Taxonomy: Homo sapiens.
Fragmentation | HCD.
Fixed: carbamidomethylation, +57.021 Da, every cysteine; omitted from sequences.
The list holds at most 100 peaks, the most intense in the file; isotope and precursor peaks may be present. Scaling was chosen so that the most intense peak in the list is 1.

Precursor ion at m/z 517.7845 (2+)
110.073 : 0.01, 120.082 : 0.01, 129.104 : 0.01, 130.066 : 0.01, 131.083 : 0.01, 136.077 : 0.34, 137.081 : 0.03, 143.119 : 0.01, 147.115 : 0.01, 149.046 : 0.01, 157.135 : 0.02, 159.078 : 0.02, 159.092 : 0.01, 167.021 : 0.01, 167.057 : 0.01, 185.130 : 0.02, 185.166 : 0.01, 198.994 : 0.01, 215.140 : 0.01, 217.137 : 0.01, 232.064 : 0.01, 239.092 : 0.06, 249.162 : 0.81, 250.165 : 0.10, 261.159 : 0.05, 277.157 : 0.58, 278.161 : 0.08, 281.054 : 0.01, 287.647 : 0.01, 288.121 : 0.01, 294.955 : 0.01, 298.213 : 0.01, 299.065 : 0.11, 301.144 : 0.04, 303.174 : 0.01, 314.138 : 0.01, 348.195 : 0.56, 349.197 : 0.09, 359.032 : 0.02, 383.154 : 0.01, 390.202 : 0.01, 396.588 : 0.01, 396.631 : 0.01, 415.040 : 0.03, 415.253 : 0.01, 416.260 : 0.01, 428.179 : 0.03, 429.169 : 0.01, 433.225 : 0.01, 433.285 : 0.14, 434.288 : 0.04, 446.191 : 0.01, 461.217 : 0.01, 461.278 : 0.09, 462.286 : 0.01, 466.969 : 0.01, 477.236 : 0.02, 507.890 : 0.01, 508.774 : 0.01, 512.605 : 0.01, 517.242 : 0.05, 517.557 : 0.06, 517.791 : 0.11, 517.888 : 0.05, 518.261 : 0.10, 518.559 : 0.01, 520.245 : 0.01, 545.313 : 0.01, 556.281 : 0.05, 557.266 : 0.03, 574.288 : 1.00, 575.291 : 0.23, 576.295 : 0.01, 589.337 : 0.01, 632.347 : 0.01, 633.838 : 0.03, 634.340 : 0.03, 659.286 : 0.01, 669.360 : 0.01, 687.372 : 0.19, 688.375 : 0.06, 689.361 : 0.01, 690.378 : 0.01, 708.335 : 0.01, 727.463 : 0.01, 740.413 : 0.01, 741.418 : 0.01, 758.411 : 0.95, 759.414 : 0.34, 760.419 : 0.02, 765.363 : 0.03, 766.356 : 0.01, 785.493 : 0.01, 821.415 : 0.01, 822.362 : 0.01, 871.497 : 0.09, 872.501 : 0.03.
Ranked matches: {"YLAIPSENK": "99%"}
PTMs: none
Precursor error: +9.7 ppm
Cleavages seen: 8 of 8
Organism: Homo sapiens
Measured neutral mass: 1033.554 Da
Stretches of unproven order: none
Labelled peaks: 129.104 y1-18; 136.077 immonium Y; 137.081 immonium Y isotope; 147.115 y1; 157.135 internal-LA-28; 185.130 internal-LA; 249.162 a2; 250.165 a2 isotope; 261.159 y2; 277.157 b2; 278.161 b2 isotope; 287.647 y5^2+; 298.213 internal-LAI; 314.138 internal-PSE; 348.195 b3; 349.197 b3 isotope; 390.202 y3; 428.179 internal-PSEN; 433.285 a4; 434.288 a4 isotope; 461.278 b4; 477.236 y4; 508.774 precursor-18^2+; 556.281 y5-18; 557.266 y5-17; 574.288 y5; 575.291 y5 isotope; 576.295 y5 2nd isotope; 669.360 y6-18; 687.372 y6; 688.375 y6 isotope; 758.411 y7; 759.414 y7 isotope; 760.419 y7 2nd isotope; 871.497 y8; 872.501 y8 isotope